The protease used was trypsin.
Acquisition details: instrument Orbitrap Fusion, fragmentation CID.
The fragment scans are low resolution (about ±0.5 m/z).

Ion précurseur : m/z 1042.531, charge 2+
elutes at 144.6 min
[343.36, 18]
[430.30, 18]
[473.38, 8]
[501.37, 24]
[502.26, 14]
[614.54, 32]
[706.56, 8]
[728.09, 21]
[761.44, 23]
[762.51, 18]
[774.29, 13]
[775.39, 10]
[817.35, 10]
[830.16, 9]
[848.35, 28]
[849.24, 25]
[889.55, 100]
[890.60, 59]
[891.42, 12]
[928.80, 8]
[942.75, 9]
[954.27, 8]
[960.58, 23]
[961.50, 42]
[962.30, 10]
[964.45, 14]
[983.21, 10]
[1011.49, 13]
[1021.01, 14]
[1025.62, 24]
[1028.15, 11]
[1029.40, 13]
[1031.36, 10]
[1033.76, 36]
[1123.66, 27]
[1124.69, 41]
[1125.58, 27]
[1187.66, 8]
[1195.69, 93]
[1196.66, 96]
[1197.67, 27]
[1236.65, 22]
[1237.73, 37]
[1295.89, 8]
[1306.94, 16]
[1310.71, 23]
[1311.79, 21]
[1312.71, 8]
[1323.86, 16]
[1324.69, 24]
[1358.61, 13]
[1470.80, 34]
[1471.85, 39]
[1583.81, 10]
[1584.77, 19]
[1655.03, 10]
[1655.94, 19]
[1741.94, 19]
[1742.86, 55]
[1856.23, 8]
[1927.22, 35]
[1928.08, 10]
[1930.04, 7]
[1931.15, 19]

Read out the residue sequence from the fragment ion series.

The neutral mass calculated from the precursor m/z 1042.531 and charge 2+ is 2083.047 Da.

y series read C-terminus first; origin at water plus a proton (19.018):
y? 761.44: +742.42 = residues not identified by this step
y? 848.35: +86.91 = S
y? 961.50: +113.15 = L/I
y? 1124.69: +163.19 = Y
y? 1195.69: +71.00 = A
y? 1310.71: +115.02 = D
y? 1470.80: +160.09 = C(+57.02)
y? 1583.81: +113.01 = L/I
y? 1655.03: +71.22 = A
y? 1741.94: +86.91 = S
From the last y ion to the intact peptide (MH+): 342.11 = L/I with the terminal +229.16

Starting from a proton (1.007), the b series reads from the N-terminus:
b1 343.36: +342.35 = L/I with the terminal +229.16
b2 430.30: +86.94 = S
b3 501.37: +71.07 = A
b4 614.54: +113.17 = L/I
b6 889.55: +275.01 = possibly C(+57.02) + D, or F + Q, or M(+15.99) + Q
b7 960.58: +71.03 = A
b8 1123.66: +163.08 = Y
b9 1236.65: +112.99 = L/I
b10 1323.86: +87.21 = S
Remainder from the last b ion to MH+ minus water: 742.18 = residues not identified by this step

Combined: [TMT6plex]-LSALC[Carbamidomethyl]DAYLS(742.42 Da). These steps give only the mass of each gap. L is written for L/I.

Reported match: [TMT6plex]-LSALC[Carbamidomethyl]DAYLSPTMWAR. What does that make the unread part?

Gap 742.42 -> PTMWAR (742.358)
Calculated mass 2083.043 Da; observed 2083.047 Da.

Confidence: very high, 99%
Marked peaks:
| m/z | ion |
|---|---|
| 343.36 | b1 |
| 430.30 | b2 |
| 473.38 | a3 |
| 501.37 | b3 |
| 614.54 | b4 |
| 761.44 | y6 |
| 848.35 | y7 |
| 889.55 | b6 |
| 890.60 | b6 isotope |
| 960.58 | b7 |
| 961.50 | y8 |
| 962.30 | y8 isotope |
| 1033.76 | precursor-H2O++ |
| 1123.66 | b8 |
| 1124.69 | y9 |
| 1125.58 | y9 isotope |
| 1195.69 | y10 |
| 1236.65 | b9 |
| 1295.89 | a10 |
| 1310.71 | y11 |
| 1311.79 | y11 isotope |
| 1323.86 | b10 |
| 1470.80 | y12 |
| 1471.85 | y12 isotope |
| 1583.81 | y13 |
| 1655.03 | y14 |
| 1741.94 | y15 |